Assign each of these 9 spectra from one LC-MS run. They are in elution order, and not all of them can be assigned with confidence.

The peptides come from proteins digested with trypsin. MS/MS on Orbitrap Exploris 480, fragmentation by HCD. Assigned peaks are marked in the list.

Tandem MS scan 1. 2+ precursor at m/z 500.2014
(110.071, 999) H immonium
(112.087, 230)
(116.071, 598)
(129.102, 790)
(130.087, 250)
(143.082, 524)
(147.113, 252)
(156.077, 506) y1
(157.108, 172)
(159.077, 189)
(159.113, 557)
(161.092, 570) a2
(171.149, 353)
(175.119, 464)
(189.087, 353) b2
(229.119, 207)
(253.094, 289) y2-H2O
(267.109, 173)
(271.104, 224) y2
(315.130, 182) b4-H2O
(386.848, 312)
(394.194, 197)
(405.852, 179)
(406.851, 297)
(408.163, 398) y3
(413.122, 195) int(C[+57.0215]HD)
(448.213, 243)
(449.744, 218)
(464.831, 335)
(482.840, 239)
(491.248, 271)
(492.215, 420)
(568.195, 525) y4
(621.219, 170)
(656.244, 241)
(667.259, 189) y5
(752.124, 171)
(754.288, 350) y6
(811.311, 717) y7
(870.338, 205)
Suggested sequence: STGSVC[+57.0215]HDH (confident, 99%)
Precursor mass error: +0.7 ppm; Peptide ends: one end was not made by the enzyme

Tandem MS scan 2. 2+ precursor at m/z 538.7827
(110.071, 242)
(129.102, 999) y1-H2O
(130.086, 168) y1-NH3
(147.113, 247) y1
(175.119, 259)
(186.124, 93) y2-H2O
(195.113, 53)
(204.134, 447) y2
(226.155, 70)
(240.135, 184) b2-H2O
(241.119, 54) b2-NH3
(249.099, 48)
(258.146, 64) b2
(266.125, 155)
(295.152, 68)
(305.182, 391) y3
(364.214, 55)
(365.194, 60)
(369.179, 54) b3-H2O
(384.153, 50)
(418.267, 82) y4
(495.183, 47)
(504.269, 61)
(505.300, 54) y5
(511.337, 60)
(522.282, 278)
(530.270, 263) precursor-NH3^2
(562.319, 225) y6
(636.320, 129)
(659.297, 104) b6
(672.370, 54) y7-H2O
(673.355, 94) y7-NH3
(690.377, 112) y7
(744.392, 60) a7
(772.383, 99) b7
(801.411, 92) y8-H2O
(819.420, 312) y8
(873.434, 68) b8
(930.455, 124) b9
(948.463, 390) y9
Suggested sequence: KEEQGSITGK (confident, 99%)
Precursor mass error: -0.1 ppm; Peptide ends: one end was not made by the enzyme

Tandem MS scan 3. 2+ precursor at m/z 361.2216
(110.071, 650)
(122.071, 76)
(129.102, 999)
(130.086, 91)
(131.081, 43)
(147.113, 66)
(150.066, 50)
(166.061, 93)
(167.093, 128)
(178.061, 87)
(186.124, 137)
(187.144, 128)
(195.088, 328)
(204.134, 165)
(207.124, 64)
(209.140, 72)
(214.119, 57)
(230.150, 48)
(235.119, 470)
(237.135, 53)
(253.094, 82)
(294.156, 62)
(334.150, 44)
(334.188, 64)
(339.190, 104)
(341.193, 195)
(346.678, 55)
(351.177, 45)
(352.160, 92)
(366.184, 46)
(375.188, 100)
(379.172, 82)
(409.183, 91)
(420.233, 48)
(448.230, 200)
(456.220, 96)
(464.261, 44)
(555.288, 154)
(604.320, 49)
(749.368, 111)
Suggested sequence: no peptide assigned

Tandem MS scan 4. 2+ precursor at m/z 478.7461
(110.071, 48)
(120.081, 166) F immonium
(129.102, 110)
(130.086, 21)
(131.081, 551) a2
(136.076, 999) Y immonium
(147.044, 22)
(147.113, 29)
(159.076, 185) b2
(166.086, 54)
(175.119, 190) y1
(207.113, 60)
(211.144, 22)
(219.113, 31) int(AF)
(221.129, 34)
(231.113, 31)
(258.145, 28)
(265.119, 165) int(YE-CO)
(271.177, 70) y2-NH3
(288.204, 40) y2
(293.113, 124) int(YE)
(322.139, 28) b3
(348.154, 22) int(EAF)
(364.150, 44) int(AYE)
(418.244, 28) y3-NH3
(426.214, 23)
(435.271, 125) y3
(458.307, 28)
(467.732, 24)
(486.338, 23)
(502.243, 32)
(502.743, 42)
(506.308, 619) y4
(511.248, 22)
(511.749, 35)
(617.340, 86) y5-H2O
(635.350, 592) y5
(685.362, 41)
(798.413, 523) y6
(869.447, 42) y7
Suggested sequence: SAYEAFIR (confident, 99%)
Precursor mass error: +1.4 ppm; Peptide ends: one end was not made by the enzyme

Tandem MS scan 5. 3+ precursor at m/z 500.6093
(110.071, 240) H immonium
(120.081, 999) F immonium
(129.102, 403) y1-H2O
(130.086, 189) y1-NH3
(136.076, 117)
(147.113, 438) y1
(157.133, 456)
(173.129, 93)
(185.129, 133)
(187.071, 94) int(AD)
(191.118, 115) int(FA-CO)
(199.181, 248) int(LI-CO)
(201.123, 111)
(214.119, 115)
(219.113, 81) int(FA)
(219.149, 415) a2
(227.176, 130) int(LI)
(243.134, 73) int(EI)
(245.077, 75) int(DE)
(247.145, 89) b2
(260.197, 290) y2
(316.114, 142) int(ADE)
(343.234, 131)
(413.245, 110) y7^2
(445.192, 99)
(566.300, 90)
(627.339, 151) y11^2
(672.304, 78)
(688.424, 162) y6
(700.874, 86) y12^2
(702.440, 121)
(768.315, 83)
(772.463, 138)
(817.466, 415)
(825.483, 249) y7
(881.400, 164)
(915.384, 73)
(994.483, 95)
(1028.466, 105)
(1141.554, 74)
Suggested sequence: VFADEIHSDLILK (confident, 99%)
Precursor mass error: +1.9 ppm; Peptide ends: one end was not made by the enzyme

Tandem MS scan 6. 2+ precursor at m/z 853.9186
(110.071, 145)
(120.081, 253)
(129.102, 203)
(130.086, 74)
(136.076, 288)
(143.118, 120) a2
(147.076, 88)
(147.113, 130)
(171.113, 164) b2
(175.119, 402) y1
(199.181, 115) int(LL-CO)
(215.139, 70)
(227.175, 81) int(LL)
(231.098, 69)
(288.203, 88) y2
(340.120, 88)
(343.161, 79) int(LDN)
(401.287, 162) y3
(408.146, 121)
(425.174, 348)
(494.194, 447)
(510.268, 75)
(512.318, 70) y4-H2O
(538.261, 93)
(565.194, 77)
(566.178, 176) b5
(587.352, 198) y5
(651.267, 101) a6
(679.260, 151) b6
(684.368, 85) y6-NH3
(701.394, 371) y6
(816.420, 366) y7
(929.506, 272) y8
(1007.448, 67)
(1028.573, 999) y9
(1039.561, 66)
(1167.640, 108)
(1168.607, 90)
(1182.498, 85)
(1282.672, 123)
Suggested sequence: AVVQDIVLDNGELLR with an iron(III) ion in place of three protons (+52.911 Da); the site is not settled (probable, 90%)

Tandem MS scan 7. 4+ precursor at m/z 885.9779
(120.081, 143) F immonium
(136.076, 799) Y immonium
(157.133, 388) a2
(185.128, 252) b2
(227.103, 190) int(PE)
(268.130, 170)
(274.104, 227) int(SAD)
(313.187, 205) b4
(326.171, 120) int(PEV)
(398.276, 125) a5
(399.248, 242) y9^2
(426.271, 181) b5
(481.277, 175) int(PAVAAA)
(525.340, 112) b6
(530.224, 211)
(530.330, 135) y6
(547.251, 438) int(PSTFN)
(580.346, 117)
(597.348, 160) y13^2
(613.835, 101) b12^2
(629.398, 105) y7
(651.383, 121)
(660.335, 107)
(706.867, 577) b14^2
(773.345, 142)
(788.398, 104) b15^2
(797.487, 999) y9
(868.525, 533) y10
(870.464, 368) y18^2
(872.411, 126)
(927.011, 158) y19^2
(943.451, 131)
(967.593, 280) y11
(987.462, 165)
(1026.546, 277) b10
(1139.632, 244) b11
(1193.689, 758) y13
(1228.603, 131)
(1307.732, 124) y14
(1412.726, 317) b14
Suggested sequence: AIAGIVKDEELSADYIIPSTFNPEVAPAVAAAVAK (confident, 99%)
Precursor mass error: +1.7 ppm; Peptide ends: one end was not made by the enzyme

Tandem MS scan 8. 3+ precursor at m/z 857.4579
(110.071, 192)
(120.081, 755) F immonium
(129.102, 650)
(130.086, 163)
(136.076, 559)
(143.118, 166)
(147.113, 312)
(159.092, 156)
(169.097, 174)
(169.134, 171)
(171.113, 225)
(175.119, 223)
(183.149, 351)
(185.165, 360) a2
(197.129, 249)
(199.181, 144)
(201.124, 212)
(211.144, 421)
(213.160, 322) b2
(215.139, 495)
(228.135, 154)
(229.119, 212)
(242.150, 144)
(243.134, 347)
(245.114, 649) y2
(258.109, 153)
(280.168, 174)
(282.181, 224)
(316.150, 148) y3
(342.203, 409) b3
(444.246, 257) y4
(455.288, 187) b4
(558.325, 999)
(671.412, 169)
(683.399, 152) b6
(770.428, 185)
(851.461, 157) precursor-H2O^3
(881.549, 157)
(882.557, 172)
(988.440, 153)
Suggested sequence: IVEIVELTSPTFGGVNLEDIKAPE (probable, 90%)
Precursor mass error: -0.3 ppm; Peptide ends: one end was not made by the enzyme

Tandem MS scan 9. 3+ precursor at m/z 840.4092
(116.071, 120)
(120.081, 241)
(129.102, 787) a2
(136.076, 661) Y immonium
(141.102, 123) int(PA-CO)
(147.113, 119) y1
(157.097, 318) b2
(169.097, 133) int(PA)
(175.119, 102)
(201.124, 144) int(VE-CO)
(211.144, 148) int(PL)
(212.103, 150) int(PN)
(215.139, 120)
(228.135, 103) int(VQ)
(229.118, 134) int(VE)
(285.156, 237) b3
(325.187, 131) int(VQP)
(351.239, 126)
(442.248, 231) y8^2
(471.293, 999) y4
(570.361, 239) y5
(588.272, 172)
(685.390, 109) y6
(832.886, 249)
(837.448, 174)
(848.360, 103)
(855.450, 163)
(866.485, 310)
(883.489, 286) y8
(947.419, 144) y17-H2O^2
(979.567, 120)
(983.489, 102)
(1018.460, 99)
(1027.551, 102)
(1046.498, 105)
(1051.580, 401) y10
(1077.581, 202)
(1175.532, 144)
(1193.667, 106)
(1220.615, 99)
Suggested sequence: GVQPLLDAVVEYMPAPTDVPNIK with an iron(III) ion in place of three protons (+52.911 Da); the site is not settled (possible, 40%)